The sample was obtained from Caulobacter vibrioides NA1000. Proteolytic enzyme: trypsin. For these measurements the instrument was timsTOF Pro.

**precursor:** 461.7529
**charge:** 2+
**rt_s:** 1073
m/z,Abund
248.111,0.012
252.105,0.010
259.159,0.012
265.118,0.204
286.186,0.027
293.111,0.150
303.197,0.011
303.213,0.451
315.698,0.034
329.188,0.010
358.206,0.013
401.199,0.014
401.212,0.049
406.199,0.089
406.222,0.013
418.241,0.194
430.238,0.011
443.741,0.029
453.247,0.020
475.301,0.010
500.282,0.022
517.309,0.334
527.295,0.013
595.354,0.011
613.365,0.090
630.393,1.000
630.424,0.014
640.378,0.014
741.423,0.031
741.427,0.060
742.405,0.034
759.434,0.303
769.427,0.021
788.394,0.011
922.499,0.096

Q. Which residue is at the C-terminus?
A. R (arginine).

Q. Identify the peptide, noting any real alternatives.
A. {"YELVDKR": "99%"}

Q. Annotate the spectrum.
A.
  259.16 y4²⁺
  265.12 a2
  286.19 y2-NH3
  293.11 b2
  303.21 y2
  315.70 y5²⁺
  401.21 y3-NH3
  406.20 b3
  418.24 y3
  453.25 parent-NH3²⁺
  500.28 y4-NH3
  517.31 y4
  613.37 y5-NH3
  630.39 y5
  741.43 y6-H2O
  742.41 y6-NH3
  759.43 y6
  922.50 parent

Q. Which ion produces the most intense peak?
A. The ion y5 accounts for m/z 630.393: the last 5 residues (LVDKR), charge 1+.

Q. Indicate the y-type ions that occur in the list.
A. y2, y3, y4, y5 and y6.